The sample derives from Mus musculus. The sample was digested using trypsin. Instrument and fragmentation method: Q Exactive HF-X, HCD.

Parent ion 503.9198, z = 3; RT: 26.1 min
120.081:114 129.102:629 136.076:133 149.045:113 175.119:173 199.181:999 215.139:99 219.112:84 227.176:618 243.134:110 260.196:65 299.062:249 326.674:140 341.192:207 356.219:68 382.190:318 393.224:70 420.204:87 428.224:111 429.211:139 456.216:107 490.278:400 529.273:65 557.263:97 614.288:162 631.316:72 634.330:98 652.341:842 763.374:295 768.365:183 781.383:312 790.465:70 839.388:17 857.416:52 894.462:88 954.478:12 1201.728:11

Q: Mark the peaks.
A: {"y1": 175.12, "y3": 393.22, "y4": 490.28, "y6": 768.37, "b4": 428.22, "b5": 557.26, "b6": 614.29, "b8": 857.42, "b8^2": 429.21, "b8-H2O": 839.39, "b8-H2O^2": 420.20, "a5": 529.27, "immonium F": 120.08, "immonium Y": 136.08}

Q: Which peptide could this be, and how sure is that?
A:
1. RAAEEGKDYPFAR - 99%
Probably mixed in: LLEPVDHGK [z=2] - b2 227.18, y3 341.19, b3 356.22, y4 456.22, y6 652.34, y7 781.38, y8 894.46